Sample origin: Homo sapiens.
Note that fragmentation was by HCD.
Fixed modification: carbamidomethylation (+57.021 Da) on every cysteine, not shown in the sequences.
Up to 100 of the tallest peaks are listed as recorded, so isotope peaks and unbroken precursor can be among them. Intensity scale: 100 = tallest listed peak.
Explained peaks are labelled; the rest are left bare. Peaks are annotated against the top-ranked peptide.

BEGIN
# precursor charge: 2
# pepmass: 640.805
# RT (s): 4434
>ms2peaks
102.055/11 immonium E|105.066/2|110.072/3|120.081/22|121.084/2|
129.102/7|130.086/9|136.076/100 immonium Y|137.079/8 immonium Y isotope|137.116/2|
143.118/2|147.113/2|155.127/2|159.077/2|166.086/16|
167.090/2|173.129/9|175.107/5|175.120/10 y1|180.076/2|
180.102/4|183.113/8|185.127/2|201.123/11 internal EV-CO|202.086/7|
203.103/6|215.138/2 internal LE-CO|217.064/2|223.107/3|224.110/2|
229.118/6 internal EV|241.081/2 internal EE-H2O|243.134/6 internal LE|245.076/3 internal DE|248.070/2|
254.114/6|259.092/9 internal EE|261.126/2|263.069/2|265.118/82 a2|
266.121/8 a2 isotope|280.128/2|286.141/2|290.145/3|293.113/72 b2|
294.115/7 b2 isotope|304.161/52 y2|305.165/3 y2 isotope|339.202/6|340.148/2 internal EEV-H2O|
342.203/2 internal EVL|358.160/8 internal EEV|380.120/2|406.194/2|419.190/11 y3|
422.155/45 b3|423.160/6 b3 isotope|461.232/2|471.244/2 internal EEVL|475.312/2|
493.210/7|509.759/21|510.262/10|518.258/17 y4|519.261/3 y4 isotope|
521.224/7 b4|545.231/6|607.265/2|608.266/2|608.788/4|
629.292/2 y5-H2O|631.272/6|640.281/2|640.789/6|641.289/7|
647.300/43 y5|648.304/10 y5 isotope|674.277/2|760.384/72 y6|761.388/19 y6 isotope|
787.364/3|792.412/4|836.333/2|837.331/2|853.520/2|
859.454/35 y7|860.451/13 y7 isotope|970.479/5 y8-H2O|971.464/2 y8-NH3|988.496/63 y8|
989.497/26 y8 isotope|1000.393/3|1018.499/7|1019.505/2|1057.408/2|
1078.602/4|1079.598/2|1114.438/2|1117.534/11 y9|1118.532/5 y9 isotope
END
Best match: YEEVLEVDER
Estimated confidence: confident
PTMs: none
Theoretical neutral mass: 1279.5932 Da
Protein match: 5-oxoprolinase (OPLAH, O14841)
Residues: 130-139
Protein's organism: Homo sapiens
Observed mass: 1279.595 Da
Order not shown by the fragments: none